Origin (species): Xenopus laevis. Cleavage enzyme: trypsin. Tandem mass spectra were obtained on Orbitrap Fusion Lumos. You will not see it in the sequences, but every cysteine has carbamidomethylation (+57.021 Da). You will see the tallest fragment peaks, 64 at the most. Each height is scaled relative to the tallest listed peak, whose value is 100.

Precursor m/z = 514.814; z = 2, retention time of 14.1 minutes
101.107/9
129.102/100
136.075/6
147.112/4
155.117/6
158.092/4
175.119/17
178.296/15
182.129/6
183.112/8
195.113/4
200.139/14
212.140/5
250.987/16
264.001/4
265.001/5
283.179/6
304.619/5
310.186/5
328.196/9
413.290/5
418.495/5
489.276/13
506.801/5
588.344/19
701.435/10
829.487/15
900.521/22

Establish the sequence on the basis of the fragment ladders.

The precursor ion at m/z 514.814 carries charge 2+, so its neutral mass is 1027.613 Da.

For the y series, read from the C-terminus and start from water plus a proton (19.018):
y1 175.119: +156.101 = R
y ion 489.276: +314.157 = possibly K + W, or Q + W
y ion 588.344: +99.068 = V
y ion 829.487: +241.143 = possibly L/I + Q
y ion 900.521: +71.034 = A
The whole peptide (MH+) lies 128.10 above the last y ion, matching K

b ladder (N-terminus first), start = proton (1.007):
b2 200.139: +199.132 = possibly A + K
b3 328.196: +128.057 = Q

Joining the ladders at b 328.196 and y 588.344: 113.09 = L/I

From these steps alone: KAQLV[314.157]R. Any L could be I.

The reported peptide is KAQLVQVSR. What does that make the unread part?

314.157 = QVS (calculated 314.159)
The whole peptide comes to 1027.614 Da, against 1027.613 measured.

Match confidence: high
Interpreted peaks: [(900.521, "y8+"), (588.344, "y5+"), (175.119, "y1+"), (829.487, "y7+"), (200.139, "b2+"), (489.276, "y4+"), (101.107, "a1+"), (328.196, "b3+"), (183.112, "b2-NH3+"), (182.129, "b2-H2O+"), (212.140, "b4-H2O++"), (310.186, "b3-H2O+"), (158.092, "y1-NH3+")]